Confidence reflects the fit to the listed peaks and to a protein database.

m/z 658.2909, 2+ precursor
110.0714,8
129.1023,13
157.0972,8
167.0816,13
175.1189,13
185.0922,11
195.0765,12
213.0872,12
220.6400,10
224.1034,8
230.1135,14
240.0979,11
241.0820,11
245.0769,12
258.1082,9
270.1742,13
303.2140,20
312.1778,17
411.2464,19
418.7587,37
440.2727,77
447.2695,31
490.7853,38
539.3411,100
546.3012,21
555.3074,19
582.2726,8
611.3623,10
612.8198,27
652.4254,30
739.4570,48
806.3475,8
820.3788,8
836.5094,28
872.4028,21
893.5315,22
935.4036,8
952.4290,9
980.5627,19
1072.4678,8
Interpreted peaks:
175.1189 → y1
820.3788 → y7
935.4036 → y8
Call: [-17.0265]-QPTADTEASEQR
How sure: favoured, 70%
Alternative assignments: [-17.0265]-QTPADTEASEQR (outside chance, 10%)
These differ by one swap of neighbours.

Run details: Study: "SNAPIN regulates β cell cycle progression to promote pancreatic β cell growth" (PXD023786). This one is from Mus musculus. Proteins were proteolysed with trypsin. Measured on Orbitrap Fusion Lumos (HCD).